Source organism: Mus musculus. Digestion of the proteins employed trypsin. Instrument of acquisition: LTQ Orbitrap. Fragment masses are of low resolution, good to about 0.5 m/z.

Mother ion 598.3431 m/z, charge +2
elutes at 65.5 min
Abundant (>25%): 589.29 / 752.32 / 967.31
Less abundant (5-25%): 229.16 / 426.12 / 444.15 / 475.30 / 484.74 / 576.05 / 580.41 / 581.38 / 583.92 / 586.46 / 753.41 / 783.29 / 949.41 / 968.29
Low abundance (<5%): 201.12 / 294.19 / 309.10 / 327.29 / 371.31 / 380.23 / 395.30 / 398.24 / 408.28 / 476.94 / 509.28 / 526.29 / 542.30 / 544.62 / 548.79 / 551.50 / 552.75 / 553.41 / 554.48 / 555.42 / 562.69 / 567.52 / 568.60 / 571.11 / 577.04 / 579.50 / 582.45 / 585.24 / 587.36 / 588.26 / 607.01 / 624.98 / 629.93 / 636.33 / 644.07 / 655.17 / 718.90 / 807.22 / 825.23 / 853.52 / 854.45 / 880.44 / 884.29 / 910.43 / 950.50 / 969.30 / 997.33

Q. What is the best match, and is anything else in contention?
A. VEGGTPLFTLR(+6)
Match probability: 99%

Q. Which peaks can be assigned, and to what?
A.
y2: 294.19
y3: 395.30
y4: 542.30
y6: 752.32
y7: 853.52
y8: 910.43
y9: 967.31
y9++: 484.74
b2: 229.16
b5: 444.15
y9-H2O: 949.41
y9-H2O++: 475.30
b5-H2O: 426.12
b7-H2O: 636.33
b8-H2O: 783.29
a2: 201.12
parent-H2O++: 589.29
y6 13C: 753.41
y9 13C: 968.29

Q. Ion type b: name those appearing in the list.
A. b2 and b5.

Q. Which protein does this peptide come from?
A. Dihydrolipoyllysine-residue succinyltransferase component of 2-oxoglutarate dehydrogenase complex, mitochondrial (Dlst, Q9D2G2), residues 135 to 145.

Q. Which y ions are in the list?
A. y2, y3, y4, y6, y7, y8 and y9.